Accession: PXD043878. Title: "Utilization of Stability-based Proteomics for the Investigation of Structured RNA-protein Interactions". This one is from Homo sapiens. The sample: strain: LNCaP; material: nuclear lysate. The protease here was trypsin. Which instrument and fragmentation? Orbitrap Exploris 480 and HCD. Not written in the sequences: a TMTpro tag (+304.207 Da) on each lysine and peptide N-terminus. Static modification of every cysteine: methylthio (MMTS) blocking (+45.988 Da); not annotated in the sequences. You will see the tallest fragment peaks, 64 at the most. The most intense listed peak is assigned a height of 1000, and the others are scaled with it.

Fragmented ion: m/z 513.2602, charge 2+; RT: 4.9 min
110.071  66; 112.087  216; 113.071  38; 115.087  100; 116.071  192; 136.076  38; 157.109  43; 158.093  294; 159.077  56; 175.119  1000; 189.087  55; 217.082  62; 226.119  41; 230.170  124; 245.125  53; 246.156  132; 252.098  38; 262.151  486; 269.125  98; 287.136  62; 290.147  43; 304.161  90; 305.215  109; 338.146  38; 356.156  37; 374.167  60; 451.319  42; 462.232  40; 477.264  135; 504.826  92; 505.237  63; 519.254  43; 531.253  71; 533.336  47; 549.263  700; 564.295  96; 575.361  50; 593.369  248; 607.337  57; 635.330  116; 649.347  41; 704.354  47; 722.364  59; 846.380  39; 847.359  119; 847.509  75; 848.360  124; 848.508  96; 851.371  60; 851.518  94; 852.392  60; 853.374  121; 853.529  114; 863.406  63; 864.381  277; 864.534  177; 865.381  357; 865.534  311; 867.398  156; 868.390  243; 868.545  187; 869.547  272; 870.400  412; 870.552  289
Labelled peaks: 112.087 [imm. R-NH3], 157.109 [y1-H2O], 158.093 [y1-NH3], 175.119 [y1], 287.136 [y2-NH3], 304.161 [y2], 305.215 [intact tag], 374.167 [y3-NH3], 462.232 [y4], 477.264 [b2], 531.253 [y5-H2O], 549.263 [y5], 564.295 [b3], 607.337 [a4], 635.330 [b4], 704.354 [b5-H2O], 722.364 [b5]
Peptide: GDSASER [very likely, 95%]
Share of listed intensity explained: 35%
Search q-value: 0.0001
Observed mass: 1024.506 Da